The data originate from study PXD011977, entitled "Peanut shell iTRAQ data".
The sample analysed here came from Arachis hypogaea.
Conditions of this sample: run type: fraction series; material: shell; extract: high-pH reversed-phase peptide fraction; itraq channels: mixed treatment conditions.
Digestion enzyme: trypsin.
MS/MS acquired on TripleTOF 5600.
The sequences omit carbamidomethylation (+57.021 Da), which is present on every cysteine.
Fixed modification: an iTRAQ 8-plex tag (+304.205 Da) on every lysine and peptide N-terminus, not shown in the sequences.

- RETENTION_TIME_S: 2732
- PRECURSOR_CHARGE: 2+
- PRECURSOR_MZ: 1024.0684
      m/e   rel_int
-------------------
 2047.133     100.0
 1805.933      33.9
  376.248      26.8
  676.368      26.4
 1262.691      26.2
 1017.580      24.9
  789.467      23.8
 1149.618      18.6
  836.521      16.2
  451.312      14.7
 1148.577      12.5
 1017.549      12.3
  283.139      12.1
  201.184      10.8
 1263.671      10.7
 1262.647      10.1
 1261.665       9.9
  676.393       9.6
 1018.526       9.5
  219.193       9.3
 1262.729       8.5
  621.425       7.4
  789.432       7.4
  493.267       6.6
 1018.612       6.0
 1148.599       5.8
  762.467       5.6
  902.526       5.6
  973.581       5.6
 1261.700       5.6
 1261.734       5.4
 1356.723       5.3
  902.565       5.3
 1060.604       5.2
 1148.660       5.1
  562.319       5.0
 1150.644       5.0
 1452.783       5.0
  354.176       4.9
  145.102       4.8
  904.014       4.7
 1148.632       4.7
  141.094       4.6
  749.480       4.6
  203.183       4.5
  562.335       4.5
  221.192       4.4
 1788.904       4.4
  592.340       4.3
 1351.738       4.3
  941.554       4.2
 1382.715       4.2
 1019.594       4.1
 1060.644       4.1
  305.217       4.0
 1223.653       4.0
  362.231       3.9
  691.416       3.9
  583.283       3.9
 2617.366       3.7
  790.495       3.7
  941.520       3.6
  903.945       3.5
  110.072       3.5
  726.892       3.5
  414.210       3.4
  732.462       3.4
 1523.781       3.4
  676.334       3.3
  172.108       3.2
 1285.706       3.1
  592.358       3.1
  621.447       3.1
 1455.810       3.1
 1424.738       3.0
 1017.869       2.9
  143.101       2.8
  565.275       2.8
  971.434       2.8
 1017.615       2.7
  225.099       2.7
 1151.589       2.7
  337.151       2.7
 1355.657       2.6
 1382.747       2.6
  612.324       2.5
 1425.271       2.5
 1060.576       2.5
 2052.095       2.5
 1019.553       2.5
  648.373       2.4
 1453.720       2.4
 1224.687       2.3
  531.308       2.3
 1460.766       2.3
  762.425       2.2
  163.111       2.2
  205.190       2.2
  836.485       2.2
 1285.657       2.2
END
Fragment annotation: y8 = 941.55; y11 +SWA = 1285.71; y12 +A = 1356.72; y13 +V = 1455.81; b1 +G = 362.23; b2 +M = 493.27; b3 +V = 592.34; b4 +V = 691.42; b7-H2O = 1017.55; parent = 2047.13
Top candidate: GMVVASWAPQVEILSR
Probability correct: 90%
Molecular formula: C85[13C]7H151N24[15N]O25S
Calculated monoisotopic mass: 2046.1239 Da
Explained intensity: 20%
Backbone bonds with an ion: 6 of 15
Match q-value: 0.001
Observed mass: 2046.122 Da
Likely co-fragmented peptide: AWNIIDMIPGQATGAYSHSQGIK, charge 3, m/z 1022.88; its peaks: y3 = 621.43; y4 = 749.48; y5 = 836.52; y6 = 973.58; y7 = 1060.60; b8 = 1261.70; y10 = 1351.74; y11 = 1452.78